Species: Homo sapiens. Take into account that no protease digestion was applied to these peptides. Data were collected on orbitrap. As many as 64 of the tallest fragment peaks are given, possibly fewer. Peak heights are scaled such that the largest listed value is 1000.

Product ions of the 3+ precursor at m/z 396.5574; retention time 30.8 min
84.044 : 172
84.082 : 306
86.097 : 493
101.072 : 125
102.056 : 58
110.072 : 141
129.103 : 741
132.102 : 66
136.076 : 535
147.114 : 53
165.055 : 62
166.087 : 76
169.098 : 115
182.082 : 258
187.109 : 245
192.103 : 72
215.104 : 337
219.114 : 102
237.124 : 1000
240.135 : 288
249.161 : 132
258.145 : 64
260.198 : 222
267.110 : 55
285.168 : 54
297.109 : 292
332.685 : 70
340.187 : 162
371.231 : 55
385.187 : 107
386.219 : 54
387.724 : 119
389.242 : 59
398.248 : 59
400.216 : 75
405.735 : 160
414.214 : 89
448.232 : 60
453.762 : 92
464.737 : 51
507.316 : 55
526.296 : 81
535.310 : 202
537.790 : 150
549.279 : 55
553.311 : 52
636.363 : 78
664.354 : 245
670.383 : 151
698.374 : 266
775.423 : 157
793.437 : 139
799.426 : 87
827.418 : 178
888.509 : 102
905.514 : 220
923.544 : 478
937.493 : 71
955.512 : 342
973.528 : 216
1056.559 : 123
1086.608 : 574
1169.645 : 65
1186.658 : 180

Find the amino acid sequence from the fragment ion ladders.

Charge 3+ and m/z 396.5574 put the neutral mass of the precursor at 1186.650 Da.

Beginning at water plus a proton (19.018), read the y ions from the C-terminus:
y1 132.102: +113.084 = L/I
y2 260.198: +128.096 = K
y3 389.242: +129.044 = E
y4 526.296: +137.054 = H
y 923.544: +397.248 = an open gap
y 1086.608: +163.064 = Y
From the last y ion to the whole peptide (MH+): 101.05 = T

The b ladder begins at 1.007 (a proton) and is read from the N-terminus:
b 549.279: +548.272 = an open gap
b 799.426: +250.147 = possibly H + L/I
b 1056.559: +257.133 = possibly A + W, or E + K, or R + T
MH+ - H2O - last b ion: 113.09 = L/I

b 549.279 plus y 923.544 differs from the neutral mass plus two protons by 284.16 = possibly Q + R
b 549.279 plus y 526.296 differs from the neutral mass plus two protons by 113.09 = L/I

So far the sequence reads TY[gap 284.16]LHEKL, with masses in place of the unread parts. L is written for L/I.

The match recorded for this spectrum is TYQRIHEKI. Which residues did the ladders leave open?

284.16: QR, 284.160 by calculation
Its calculated mass is 1186.646 Da, and the precursor gives 1186.650.

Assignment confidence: 99%
What each peak is: 84.044 -> imm E-H2O; 84.082 -> imm K-NH3; 86.097 -> imm L/I; 101.072 -> imm Q; 102.056 -> imm E; 110.072 -> imm H; 132.102 -> y1; 136.076 -> imm Y; 237.124 -> a2; 260.198 -> y2; 371.231 -> y3-H2O; 389.242 -> y3; 398.248 -> y6 2+; 400.216 -> b6 2+; 448.232 -> int(YQR); 453.762 -> y7-NH3 2+; 464.737 -> b7 2+; 526.296 -> y4; 535.310 -> int(QRIH); 549.279 -> b4; 799.426 -> b6; 923.544 -> y7; 1056.559 -> b8; 1086.608 -> y8